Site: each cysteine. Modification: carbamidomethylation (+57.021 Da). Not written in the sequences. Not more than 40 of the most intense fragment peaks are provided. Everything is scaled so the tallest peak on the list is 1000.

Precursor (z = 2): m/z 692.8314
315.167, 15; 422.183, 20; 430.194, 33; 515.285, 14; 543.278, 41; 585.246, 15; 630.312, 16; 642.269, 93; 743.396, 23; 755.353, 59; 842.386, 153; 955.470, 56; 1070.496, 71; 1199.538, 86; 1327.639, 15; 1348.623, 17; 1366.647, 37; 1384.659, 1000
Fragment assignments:
  315.167 b3
  422.183 y3
  430.194 b4
  515.285 a5
  543.278 b5
  585.246 y4
  630.312 b6
  642.269 y5
  743.396 b7
  755.353 y6
  842.386 y7
  955.470 y8
  1070.496 y9
  1199.538 y10
  1327.639 y11
  1384.659 precursor
Rank 1: GKEDLSLGYSCR - 99%
PTMs: only the fixed ones | Formula: C57H93N17O21S | Calculated monoisotopic mass: 1383.6453 Da | Matched intensity: 97% | Bond coverage: 9 of 11 | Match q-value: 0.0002

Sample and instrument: Septimatrevirus and Pbunavirus phages were isolated and characterized for host range against carbapenem-resistant Pseudomonas aeruginosa, cytotoxicity and cocktail stability. Proteomics was used to characterize a purified phage preparation (virion proteins); a single run is deposited. Proteins were digested with trypsin. Acquisition was done on timsTOF HT.